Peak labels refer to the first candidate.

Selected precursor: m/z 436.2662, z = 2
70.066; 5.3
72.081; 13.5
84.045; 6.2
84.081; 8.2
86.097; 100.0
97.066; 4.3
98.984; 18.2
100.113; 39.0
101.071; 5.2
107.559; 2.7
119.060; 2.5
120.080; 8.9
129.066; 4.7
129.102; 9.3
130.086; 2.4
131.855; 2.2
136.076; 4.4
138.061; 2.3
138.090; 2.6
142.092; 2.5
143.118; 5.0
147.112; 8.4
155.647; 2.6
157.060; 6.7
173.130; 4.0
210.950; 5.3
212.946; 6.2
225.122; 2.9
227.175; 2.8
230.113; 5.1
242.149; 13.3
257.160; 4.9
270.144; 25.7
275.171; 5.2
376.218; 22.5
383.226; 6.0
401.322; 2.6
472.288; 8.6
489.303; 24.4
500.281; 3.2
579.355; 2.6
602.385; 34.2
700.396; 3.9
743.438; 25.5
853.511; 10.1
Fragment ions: 84.045 is imm Q-NH3 | 84.081 is imm K-NH3 | 86.097 is imm L/I | 101.071 is imm Q | 129.066 is a1+ | 129.102 is y1-H2O+ | 130.086 is y1-NH3+ | 147.112 is y1+ | 157.060 is b1+ | 227.175 is LL internal | 230.113 is TQ internal | 242.149 is a2+ | 257.160 is y2-H2O+ | 270.144 is b2+ | 275.171 is y2+ | 376.218 is y3+ | 383.226 is b3+ | 489.303 is y4+ | 602.385 is y5+
Shortlist: {"(fo)-QLLLTQK": 0.90}
Modified residues: formylation on the N-terminus | Theoretical neutral mass: 870.5175 Da | Matched intensity: 61% | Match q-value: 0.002 | Source protein: RagB/SusD domain protein (Fjoh_0404, A5FMX2) | Residues: 108-114 | Observed mass: 870.518 Da

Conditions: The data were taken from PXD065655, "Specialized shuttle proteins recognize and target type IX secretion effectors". Sample organism: Flavobacterium johnsoniae. The digest was prepared with trypsin. MS instrument: Q Exactive Plus. Fragment peaks have been charge-reduced to 1+ wherever their charge could be determined.